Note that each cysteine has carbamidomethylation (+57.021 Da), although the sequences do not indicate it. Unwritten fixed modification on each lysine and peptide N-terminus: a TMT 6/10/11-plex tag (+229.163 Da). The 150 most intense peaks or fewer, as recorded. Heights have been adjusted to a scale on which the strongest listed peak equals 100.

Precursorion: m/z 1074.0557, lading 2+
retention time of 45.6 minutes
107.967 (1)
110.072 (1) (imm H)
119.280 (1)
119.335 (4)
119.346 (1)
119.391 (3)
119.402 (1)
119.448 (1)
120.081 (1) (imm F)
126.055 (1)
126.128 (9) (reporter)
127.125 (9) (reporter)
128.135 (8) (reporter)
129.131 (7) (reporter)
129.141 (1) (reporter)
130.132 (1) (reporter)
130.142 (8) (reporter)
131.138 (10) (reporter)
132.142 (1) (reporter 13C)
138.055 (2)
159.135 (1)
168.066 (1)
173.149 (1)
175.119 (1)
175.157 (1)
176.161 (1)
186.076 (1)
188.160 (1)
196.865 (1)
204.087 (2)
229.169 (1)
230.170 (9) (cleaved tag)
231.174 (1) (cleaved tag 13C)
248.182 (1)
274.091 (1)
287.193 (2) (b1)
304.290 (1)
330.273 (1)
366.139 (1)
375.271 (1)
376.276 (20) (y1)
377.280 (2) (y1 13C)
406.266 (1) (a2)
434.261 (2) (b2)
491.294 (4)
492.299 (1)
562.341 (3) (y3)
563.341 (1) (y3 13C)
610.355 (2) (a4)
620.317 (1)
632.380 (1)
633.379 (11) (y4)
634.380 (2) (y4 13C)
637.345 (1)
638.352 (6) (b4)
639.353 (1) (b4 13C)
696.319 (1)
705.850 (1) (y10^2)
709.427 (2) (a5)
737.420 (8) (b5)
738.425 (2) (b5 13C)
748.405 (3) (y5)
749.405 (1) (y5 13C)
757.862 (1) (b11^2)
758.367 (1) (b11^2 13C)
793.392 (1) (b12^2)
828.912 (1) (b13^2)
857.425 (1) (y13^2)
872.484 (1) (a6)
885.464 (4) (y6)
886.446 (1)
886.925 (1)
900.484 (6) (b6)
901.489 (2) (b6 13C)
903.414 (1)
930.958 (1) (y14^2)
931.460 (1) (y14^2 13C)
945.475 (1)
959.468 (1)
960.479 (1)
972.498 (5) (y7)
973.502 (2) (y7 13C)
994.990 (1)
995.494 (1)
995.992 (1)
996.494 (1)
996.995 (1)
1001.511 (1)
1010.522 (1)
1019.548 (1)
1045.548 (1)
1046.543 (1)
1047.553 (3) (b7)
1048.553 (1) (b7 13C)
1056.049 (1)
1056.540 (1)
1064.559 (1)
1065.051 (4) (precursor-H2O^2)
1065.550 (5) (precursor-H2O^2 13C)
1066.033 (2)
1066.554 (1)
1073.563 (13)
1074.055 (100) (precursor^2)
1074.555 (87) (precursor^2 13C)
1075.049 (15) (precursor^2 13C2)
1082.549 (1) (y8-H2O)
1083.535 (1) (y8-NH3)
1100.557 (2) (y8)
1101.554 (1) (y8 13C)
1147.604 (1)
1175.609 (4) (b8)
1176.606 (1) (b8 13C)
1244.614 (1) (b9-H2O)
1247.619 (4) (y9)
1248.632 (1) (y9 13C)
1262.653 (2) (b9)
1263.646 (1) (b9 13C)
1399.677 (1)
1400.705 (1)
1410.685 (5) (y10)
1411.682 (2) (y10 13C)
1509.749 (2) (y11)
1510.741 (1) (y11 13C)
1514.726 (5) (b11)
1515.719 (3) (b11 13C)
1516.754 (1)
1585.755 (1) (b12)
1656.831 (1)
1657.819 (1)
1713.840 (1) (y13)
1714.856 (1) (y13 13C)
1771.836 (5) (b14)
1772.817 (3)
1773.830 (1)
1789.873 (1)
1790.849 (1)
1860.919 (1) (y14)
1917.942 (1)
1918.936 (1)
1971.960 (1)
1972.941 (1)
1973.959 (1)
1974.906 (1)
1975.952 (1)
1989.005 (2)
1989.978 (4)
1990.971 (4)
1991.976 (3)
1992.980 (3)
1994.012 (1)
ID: GFGFVYFQSHDAADK, probability 0.99
Mods: only the fixed ones
Monoisotopic mass: 2146.0889 Da
Share of listed intensity explained: 82%
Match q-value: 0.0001
Species: Rattus norvegicus
Precursor neutral mass: 2146.097 Da
Order not shown by the fragments: G3-F4

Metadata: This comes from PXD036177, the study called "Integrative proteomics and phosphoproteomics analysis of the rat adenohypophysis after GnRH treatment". The sample was prepared from Rattus norvegicus. Sample conditions: material: adenohypophysis; multiplexed conditions: negative control and GnRH (gonadorelin) treated. The proteins underwent trypsin digestion. These are HCD spectra acquired on Q Exactive HF.